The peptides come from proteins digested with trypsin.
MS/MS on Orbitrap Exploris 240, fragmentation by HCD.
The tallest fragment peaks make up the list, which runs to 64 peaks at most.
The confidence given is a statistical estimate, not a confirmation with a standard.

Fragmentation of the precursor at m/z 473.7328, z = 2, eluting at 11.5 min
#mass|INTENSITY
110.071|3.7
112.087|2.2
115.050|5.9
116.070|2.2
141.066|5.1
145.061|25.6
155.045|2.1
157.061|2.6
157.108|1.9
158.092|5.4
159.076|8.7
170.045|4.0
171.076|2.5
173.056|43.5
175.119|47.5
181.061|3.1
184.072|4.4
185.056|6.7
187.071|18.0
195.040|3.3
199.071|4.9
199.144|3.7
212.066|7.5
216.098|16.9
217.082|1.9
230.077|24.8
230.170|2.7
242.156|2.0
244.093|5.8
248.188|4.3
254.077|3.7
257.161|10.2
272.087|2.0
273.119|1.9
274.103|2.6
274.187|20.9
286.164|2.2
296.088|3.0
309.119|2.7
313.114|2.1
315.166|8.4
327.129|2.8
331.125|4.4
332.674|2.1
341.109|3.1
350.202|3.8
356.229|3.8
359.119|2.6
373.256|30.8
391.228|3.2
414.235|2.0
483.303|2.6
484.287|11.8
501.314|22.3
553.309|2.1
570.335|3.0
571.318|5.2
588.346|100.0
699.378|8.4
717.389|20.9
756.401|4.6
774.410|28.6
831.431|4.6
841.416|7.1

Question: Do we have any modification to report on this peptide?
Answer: None.

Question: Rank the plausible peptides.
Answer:
1) DGGESQVVR (prob. 0.99)

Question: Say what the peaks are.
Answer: [(112.09, "immonium R-NH3"), (115.05, "int(GG)"), (145.06, "a2"), (155.05, "b2-H2O"), (157.11, "y1-H2O"), (158.09, "y1-NH3"), (159.08, "int(GE-CO)"), (173.06, "b2"), (175.12, "y1"), (187.07, "int(GE)"), (199.07, "int(ES-H2O)"), (199.14, "int(VV)"), (212.07, "b3-H2O"), (216.10, "int(SQ)"), (217.08, "int(ES)"), (230.08, "b3"), (244.09, "int(GGE)"), (257.16, "y2-NH3"), (274.10, "int(GES)"), (274.19, "y2"), (286.16, "y5-NH3++"), (315.17, "int(SQV)"), (331.13, "a4"), (341.11, "b4-H2O"), (356.23, "y3-NH3"), (359.12, "b4"), (373.26, "y3"), (414.24, "int(SQVV)"), (483.30, "y4-H2O"), (484.29, "y4-NH3"), (501.31, "y4"), (570.34, "y5-H2O"), (571.32, "y5-NH3"), (588.35, "y5"), (699.38, "y6-H2O"), (717.39, "y6"), (756.40, "y7-H2O"), (774.41, "y7"), (831.43, "y8")]

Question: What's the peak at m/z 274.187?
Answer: m/z 274.187: y2, the last 2 residues (VR), charge 1+.